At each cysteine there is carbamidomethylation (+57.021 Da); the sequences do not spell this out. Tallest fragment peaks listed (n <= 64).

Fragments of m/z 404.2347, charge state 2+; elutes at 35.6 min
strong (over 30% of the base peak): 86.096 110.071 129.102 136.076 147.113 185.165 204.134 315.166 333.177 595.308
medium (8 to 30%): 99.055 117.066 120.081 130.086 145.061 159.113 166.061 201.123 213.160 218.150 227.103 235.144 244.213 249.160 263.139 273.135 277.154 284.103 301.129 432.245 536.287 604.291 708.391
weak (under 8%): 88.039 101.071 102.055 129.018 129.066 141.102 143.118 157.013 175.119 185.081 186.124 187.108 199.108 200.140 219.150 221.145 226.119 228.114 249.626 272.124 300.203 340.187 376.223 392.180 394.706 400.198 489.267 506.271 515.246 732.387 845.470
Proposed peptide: VLYVEGK (99%)
Mods: none
Chemical formula: C38H62N8O11
Calculated monoisotopic mass: 806.4538 Da
Error: +1.3 ppm
Matched intensity: 65%
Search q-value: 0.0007
Source protein: DnaJ family protein (EHI_151260, C4LSG9)
Taxon: Entamoeba histolytica
Precursor neutral mass: 806.455 Da
Order not fixed by the main ion series: none
Explained peaks: 147.11: y1; 204.13: y2; 333.18: y3; 432.25: y4; 595.31: y5; 708.39: y6; 213.16: b2; 376.22: b3; 129.10: y1-H2O; 130.09: y1-NH3; 186.12: y2-H2O; 187.11: y2-NH3; 315.17: y3-H2O; 185.17: a2; 235.14: YV-CO internal; 249.16: LY-CO internal; 263.14: YV internal; 277.15: LY internal; 392.18: YVE internal; 86.10: immonium L/I; 102.06: immonium E; 136.08: immonium Y
Further peaks fit a co-eluting peptide: GSVYHPEIKDGVDAK, charge 4, m/z 404.46; its peaks: 145.06: b2; 218.15: y2; 489.27: y5; 604.29: y6; 732.39: y7; 845.47: y8

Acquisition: This sample is of Entamoeba histolytica HM-1:IMSS origin. Recorded for this sample: strain: HM-1:IMSS; material: trophozoites; genotype: empty vector (pEhEx-HA mock); treatment: DSP crosslinking; medium: BIS medium; extract: anti-HA co-immunoprecipitation eluate. The protease used was trypsin. The spectra were recorded on Orbitrap Fusion Lumos.